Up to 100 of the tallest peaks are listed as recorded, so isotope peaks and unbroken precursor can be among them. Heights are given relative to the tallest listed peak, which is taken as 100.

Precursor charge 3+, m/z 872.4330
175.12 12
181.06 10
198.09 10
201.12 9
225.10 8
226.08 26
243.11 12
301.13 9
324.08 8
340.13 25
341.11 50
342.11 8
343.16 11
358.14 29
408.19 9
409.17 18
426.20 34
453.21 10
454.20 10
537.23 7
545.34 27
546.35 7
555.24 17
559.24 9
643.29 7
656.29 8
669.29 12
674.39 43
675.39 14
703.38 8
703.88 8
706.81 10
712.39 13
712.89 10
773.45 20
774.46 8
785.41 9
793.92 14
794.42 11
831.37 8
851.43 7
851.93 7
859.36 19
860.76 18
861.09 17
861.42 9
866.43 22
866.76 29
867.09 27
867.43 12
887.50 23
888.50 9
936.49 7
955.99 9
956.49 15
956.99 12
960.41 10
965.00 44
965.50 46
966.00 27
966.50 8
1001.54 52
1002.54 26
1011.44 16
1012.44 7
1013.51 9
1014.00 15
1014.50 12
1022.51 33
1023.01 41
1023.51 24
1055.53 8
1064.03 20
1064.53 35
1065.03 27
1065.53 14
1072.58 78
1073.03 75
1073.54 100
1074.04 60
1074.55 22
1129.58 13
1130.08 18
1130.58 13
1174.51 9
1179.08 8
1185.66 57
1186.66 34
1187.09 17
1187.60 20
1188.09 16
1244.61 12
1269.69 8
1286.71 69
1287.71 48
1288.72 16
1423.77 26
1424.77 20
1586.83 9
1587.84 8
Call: QNDITDGK(ac)DYHTLANNVESK(ac)LR, probable
Modifications: acetylation on K8 and acetylation on K20
Formula: C110H175N33O41
Precursor mass error: +5.7 ppm
Intensity explained: 89%
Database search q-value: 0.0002
Protein: Small ribosomal subunit protein uS13A (RPS18A, P0CX55)
Protein's organism: Saccharomyces cerevisiae
Measured neutral mass: 2614.277 Da
Peak identities:
175.12 y1
545.34 y4
674.39 y5
773.45 y6
887.50 y7
1001.54 y8
1072.58 y9
1185.66 y10
1286.71 y11
1423.77 y12
712.39 y12^2
1586.83 y13
793.92 y13^2
851.43 y14^2
936.49 y15^2
965.00 y16^2
1022.51 y17^2
1073.03 y18^2
1129.58 y19^2
1187.09 y20^2
243.11 b2
358.14 b3
1269.69 y11-NH3
703.38 y12-H2O^2
785.41 y13-NH3^2
955.99 y16-H2O^2
956.49 y16-NH3^2
1013.51 y17-H2O^2
1014.00 y17-NH3^2
1064.03 y18-H2O^2
1064.53 y18-NH3^2
225.10 b2-H2O
226.08 b2-NH3
340.13 b3-H2O
341.11 b3-NH3
453.21 b4-H2O
454.20 b4-NH3
555.24 b5-NH3
669.29 b6-H2O
1011.44 b9-H2O
1174.51 b10-H2O
656.29 b11-H2O^2
706.81 b12-H2O^2
866.43 precursor-H2O^3
301.13 int. YH
343.16 int. NDI
342.11 b3-NH3 iso1
546.35 y4 iso1
675.39 y5 iso1
703.88 y12-H2O^2 iso1
712.89 y12^2 iso1
774.46 y6 iso1
794.42 y13^2 iso1
851.93 y14^2 iso1
866.76 precursor-H2O^3 iso1
867.09 precursor-H2O^3 iso2
867.43 precursor-H2O^3 iso3
888.50 y7 iso1
956.99 y16-NH3^2 iso1
965.50 y16^2 iso1
966.00 y16^2 iso2
966.50 y16^2 iso3
1002.54 y8 iso1
1012.44 b9-H2O iso1
1014.50 y17-NH3^2 iso1
1023.01 y17^2 iso1
1023.51 y17^2 iso2
1065.03 y18-NH3^2 iso1
1065.53 y18-NH3^2 iso2
1073.54 y18^2 iso1
1074.04 y18^2 iso2
1074.55 y18^2 iso3
1130.08 y19^2 iso1
1130.58 y19^2 iso2
1186.66 y10 iso1
1187.60 y20^2 iso1
1188.09 y20^2 iso2
1287.71 y11 iso1
1288.72 y11 iso2
1424.77 y12 iso1
1587.84 y13 iso1

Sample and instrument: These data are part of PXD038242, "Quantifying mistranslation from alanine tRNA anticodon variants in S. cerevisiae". Organism of origin: Saccharomyces cerevisiae. Experimental condition: material: cells; medium: medium lacking leucine and uracil. Proteins were digested with trypsin. Instrument used: Orbitrap Eclipse. Fragmentation used: HCD.